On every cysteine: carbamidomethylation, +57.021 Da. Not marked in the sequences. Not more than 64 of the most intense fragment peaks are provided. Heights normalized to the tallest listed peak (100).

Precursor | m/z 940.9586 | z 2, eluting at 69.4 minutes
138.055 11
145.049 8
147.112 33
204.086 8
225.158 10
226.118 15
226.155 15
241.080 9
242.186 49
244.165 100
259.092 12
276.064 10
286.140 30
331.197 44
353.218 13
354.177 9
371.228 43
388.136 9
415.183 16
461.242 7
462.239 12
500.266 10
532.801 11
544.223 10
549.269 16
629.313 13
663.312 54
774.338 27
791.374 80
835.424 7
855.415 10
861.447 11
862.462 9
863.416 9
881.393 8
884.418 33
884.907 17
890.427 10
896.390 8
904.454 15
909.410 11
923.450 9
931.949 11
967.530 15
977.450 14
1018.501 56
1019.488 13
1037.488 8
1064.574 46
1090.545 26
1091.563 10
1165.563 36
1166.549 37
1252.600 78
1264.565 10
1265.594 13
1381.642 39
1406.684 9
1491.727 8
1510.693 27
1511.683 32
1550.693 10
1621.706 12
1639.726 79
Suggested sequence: LKEEESFNIQNSMSPK, probability 99%
Elemental formula: C80H129N21O29S
Theoretical neutral mass: 1879.8986 Da
Precursor mass error: +2.2 ppm
Share of listed intensity explained: 72%
Bonds covered: 15 of 15
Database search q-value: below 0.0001
From protein: Chondroitin sulfate proteoglycan 5 (Cspg5, Q71M36)
Taxon: Mus musculus
Order not fixed by the main ion series: none
Labelled peaks: 147.112 -> y_1, 225.158 -> b_2-NH3, 226.155 -> y_2-H2O, 241.080 -> internal-EE-H2O, 242.186 -> b_2, 244.165 -> y_2, 259.092 -> internal-EE, 331.197 -> y_3, 353.218 -> b_3-H2O, 371.228 -> b_3, 388.136 -> internal-EEE, 462.239 -> y_4, 500.266 -> b_4, 549.269 -> y_5, 629.313 -> b_5, 663.312 -> y_6, 774.338 -> y_7-NH3, 791.374 -> y_7, 835.424 -> a_7, 863.416 -> b_7, 884.418 -> y_15²⁺, 904.454 -> y_8, 931.949 -> prec-H2O²⁺, 977.450 -> b_8, 1018.501 -> y_9, 1090.545 -> b_9, 1165.563 -> y_10, 1252.600 -> y_11, 1381.642 -> y_12, 1510.693 -> y_13, 1511.683 -> y_13 13C, 1621.706 -> y_14-H2O, 1639.726 -> y_14

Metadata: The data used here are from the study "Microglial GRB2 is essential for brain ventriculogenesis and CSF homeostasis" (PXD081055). Species: Mus musculus. Recorded for this sample: material: whole brain; genotype: wild type (Grb2 fl/fl control). enzyme=trypsin. Peptides were fragmented with HCD and the spectra were recorded on Q Exactive Plus.